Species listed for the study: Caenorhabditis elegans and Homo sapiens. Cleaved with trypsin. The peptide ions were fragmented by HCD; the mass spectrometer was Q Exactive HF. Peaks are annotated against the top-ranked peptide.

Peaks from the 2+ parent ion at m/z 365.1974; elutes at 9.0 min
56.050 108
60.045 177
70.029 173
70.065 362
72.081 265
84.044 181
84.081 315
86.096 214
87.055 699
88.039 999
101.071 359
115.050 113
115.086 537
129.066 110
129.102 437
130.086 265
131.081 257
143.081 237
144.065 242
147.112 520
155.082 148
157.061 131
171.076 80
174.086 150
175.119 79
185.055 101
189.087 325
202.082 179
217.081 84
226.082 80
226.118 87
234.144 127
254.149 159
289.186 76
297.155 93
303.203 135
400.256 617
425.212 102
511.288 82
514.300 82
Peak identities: 87.055 (a1), 400.256 (y4), 147.112 (y1), 129.102 (y1-H2O), 70.065 (P immonium), 101.071 (Q immonium), 84.081 (K-NH3 immonium), 130.086 (y1-NH3), 72.081 (V immonium), 84.044 (Q-NH3 immonium), 202.082 (b2), 60.045 (S immonium), 254.149 (int(PGV)), 174.086 (a2), 303.203 (y3), 185.055 (b2-NH3), 511.288 (y5-NH3)
Best hit: NSQPGVK
Estimated confidence: 95%
Not ruled out: none
Modified residues: none
Calculated monoisotopic mass: 728.3817 Da
Error: -2.0 ppm
Share of listed intensity explained: 53%
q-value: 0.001
Precursor neutral mass: 728.380 Da